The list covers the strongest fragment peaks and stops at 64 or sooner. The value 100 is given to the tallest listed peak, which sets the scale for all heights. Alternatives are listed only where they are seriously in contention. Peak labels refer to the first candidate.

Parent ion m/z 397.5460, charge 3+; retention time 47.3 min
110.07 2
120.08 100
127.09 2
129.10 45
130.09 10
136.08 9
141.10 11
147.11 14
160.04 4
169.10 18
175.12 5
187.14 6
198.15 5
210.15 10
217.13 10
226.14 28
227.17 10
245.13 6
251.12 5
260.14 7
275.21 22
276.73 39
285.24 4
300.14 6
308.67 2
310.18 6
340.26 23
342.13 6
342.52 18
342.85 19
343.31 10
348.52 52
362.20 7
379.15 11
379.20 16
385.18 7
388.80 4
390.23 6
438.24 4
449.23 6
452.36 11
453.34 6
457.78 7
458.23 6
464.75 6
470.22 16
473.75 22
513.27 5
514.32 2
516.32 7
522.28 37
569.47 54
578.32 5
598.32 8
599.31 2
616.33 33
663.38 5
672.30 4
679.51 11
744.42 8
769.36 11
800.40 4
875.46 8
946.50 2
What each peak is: 120.08 Imm-F, 129.10 y1-H2O, 130.09 y1-NH3, 147.11 y1, 217.13 a2, 245.13 b2, 260.14 y4++, 275.21 y2, 300.14 int PAM, 308.67 y5++, 342.13 int PED, 348.52 y9+++, 390.23 y3, 438.24 y7++, 464.75 y8-H2O++, 470.22 int KPED, 473.75 y8++, 513.27 y9-H2O++, 522.28 y9++, 598.32 y5-H2O, 616.33 y5, 744.42 y6, 875.46 y7, 946.50 y8
Sequence: FPAMKPEDKK (confidence 0.99)
Elemental formula: C54H87N13O15S | Precursor error: -0.3 ppm | Share of listed intensity explained: 51% | Protein: Lysine--tRNA ligase (KARS1, Q15046) | Protein's organism: Homo sapiens | Residues whose order the peaks leave open: none

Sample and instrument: In terms of species, the sample is from Homo sapiens. Ion dissociation was performed by HCD.